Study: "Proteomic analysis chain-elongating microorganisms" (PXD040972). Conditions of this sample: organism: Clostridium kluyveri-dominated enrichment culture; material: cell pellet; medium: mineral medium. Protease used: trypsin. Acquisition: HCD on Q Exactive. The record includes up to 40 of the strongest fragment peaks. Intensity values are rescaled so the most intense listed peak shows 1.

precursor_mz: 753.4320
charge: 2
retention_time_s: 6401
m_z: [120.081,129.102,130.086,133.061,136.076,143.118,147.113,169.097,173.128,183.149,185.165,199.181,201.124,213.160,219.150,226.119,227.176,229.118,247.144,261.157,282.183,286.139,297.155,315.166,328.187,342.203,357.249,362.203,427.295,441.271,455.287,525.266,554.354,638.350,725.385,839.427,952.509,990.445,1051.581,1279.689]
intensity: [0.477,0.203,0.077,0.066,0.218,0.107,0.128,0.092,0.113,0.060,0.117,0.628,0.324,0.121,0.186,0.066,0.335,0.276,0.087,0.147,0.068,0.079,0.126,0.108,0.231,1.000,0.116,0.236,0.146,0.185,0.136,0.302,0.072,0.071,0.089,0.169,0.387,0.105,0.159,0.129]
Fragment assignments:
b3	342.203
a2	199.181
y8	952.509
b2	227.176
internal-SI	201.124
y4	525.266
internal-LD	229.118
y3	362.203
internal-DLV	328.187
immonium Y	136.076
y1-H2O	129.102
internal-LDLV	441.271
y7	839.427
y9	1051.581
y2	261.157
a4	427.295
b4	455.287
y11	1279.689
y1	147.113
internal-INS-H2O	297.155
internal-LV	213.160
internal-LV-CO	185.165
internal-SI-CO	173.128
internal-INS	315.166
y6	725.385
y1-NH3	130.086
b5	554.354
y5	638.350
Putative peptide: LLDLVINSIYTNK
Certainty: 0.99
PTMs: none | Molecular formula: C69H116N16O21 | Calculated mass: 1504.8501 Da | Precursor mass error: -0.4 ppm | Backbone bonds with an ion: 11 of 12 | Precursor neutral mass: 1504.849 Da | Residues whose order the peaks leave open: none